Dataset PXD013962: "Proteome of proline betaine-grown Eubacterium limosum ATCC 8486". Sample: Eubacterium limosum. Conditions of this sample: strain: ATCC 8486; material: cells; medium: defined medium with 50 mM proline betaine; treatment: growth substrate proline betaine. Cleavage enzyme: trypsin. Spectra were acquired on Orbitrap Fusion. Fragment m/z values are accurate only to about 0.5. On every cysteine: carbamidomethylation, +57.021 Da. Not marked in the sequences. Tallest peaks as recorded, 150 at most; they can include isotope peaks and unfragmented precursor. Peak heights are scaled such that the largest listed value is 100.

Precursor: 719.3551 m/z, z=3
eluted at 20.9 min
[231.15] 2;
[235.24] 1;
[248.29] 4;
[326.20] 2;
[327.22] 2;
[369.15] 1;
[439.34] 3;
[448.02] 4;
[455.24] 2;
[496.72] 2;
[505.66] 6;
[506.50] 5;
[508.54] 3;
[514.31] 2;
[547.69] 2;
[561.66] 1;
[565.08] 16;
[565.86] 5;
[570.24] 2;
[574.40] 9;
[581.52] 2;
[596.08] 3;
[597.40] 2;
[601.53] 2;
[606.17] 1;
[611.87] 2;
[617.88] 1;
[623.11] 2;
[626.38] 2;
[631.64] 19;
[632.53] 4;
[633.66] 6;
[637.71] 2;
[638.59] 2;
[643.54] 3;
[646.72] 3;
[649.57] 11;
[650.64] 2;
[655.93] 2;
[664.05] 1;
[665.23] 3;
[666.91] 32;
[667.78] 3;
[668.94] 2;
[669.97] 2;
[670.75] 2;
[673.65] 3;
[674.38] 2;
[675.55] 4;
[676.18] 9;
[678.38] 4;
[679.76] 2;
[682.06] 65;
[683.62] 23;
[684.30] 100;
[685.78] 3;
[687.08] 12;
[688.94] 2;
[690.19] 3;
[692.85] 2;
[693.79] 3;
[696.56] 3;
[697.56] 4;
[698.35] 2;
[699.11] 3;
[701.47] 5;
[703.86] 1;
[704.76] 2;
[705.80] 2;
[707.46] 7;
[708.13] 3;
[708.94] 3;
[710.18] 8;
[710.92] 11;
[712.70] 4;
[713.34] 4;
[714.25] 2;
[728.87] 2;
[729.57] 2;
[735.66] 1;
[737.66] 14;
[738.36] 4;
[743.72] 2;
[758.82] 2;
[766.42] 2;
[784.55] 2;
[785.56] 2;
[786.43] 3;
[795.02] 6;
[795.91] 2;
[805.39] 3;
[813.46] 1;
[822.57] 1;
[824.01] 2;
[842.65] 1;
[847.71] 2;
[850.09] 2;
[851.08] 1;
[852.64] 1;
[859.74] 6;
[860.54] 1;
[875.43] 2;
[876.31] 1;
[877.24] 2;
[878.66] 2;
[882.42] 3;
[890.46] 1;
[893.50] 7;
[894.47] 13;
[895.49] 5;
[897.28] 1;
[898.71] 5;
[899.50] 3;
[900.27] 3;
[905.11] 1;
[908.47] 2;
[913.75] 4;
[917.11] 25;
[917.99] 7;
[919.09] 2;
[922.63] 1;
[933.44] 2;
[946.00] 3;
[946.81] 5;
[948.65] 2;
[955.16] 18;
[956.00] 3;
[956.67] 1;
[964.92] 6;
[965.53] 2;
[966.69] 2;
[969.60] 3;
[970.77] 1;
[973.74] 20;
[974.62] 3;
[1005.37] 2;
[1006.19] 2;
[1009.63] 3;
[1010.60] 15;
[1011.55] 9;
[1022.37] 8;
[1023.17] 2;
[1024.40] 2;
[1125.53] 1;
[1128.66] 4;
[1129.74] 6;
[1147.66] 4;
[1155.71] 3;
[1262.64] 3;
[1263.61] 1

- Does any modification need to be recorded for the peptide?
  The answer is no.

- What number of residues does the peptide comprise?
  It has 19 residues.

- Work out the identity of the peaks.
  y2 +TK 248.29, y9 1010.60, y10 +H 1147.66, y10^2 574.40, y12^2 +PK 687.08, y13^2 +T 737.66, y16^2 +DED 917.11, y17^2 +I 973.74, y17^3 649.57, y18^2 +P 1022.37, y18^3 682.06, b4 439.34, b9 1009.63, b17^2 955.16, y9 M+1 1011.55

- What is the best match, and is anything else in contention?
  - LPIDEDTPKHPTNTYGETK	very strong, 99%

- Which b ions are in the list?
  b4, b9 and b17.

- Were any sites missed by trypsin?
  Cleavage did not occur after K9; the total is 1.

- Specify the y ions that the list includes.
  y2, y9, y10, y12, y13, y16, y17 and y18.